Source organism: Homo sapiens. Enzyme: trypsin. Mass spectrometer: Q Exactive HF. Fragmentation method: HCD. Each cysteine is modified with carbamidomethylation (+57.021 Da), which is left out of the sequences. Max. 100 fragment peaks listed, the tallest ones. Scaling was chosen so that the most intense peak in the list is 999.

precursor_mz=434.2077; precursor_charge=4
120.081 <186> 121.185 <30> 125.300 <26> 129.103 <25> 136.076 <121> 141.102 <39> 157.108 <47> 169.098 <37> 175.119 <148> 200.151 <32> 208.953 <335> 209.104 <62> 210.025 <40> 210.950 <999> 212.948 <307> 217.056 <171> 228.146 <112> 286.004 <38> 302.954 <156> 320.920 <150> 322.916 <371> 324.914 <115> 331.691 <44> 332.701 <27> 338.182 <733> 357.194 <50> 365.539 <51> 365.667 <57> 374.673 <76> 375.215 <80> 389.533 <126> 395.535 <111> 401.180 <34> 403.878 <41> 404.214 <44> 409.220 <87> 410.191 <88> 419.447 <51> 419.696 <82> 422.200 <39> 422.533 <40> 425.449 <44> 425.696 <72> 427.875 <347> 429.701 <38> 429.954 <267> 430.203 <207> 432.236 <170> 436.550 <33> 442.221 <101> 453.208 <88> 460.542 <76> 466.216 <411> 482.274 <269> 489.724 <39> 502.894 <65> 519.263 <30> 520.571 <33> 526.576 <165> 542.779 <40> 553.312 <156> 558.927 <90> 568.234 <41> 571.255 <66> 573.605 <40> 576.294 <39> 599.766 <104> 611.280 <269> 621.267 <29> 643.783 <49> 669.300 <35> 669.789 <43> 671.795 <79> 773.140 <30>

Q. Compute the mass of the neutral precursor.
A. That works out to 1732.802 Da: (m/z − 1.00728) × 4.

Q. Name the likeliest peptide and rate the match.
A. {"RAFGSGYRRDDDYR": 0.99}

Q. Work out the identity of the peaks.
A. 175.12 (y(1) +R); 338.18 (y(2) +Y); 453.21 (y(3) +D); 568.23 (y(4) +D); 502.89 (y(12)(3+)); 526.58 (y(13)(3+) +A); 228.15 (b(2) +RA); 375.22 (b(3) +F); 432.24 (b(4) +G); 519.26 (b(5) +S); 576.29 (b(6) +G); 389.53 (b(10)(3+)); 427.88 (b(11)(3+) +D); 466.22 (b(12)(3+) +D); 520.57 (b(13)(3+) +Y); 157.11 (y(1)-H2O); 489.72 (y(7)-NH3(2+)); 571.26 (y(8)-NH3(2+)); 599.77 (y(9)-NH3(2+)); 671.80 (y(11)-NH3(2+)); 200.15 (a(2)); 429.70 (prec-H2O(4+)); 429.95 (prec-NH3(4+)); 120.08 (imm. F); 136.08 (imm. Y); 430.20 (prec-NH3(4+) M+1)